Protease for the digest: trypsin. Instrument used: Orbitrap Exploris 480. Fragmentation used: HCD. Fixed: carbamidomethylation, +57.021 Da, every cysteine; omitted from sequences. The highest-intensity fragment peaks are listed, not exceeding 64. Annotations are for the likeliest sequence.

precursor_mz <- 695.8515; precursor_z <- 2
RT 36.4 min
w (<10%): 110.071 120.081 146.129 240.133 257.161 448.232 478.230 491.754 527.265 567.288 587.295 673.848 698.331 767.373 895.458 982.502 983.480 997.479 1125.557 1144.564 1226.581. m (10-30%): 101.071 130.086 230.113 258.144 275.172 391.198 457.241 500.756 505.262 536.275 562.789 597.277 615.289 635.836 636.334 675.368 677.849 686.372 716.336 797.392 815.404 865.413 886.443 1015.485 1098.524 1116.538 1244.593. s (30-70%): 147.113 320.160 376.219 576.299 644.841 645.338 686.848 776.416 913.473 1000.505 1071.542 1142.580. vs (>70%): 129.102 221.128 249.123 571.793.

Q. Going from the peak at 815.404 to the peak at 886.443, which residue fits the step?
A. A gap of 71.039 fits alanine (A), residue mass 71.037.

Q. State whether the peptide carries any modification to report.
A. The answer is no.

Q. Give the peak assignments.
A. immonium Q at 101.071; immonium H at 110.071; immonium F at 120.081; y1-H2O at 129.102; y1-NH3 at 130.086; y1 at 147.113; a2 at 221.128; int. TQ at 230.113; b2 at 249.123; y2-H2O at 257.161; y2-NH3 at 258.144; y2 at 275.172; b3 at 320.160; y3 at 376.219; b4 at 391.198; y8-H2O++ at 448.232; y8++ at 457.241; b5 at 478.230; y9-H2O++ at 491.754; y9++ at 500.756; y4 at 505.262; y10-H2O++ at 527.265; y10++ at 536.275; y11-H2O++ at 562.789; y11++ at 571.793; y5 at 576.299; a6 at 587.295; b6-H2O at 597.277; b6 at 615.289; y6 at 675.368; precursor-H2O++ at 686.848; b7-H2O at 698.331; b7 at 716.336; y7 at 776.416; b8-H2O at 797.392; b8 at 815.404; b9 at 886.443; y8-H2O at 895.458; y8 at 913.473; y9-H2O at 982.502; y9-NH3 at 983.480; b10-H2O at 997.479; y9 at 1000.505; b10 at 1015.485; y10 at 1071.542; b11-H2O at 1098.524; b11 at 1116.538; y11-NH3 at 1125.557; y11 at 1142.580; b12-H2O at 1226.581; b12 at 1244.593

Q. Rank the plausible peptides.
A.
* TFAASHTVAETQK (99%)

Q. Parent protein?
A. Pantothenate synthetase (panC, A0A412P6Q1, Bacteroides intestinalis), residues 211 to 223.

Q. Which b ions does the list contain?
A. b2, b3, b4, b5, b6, b7, b8, b9, b10, b11 and b12.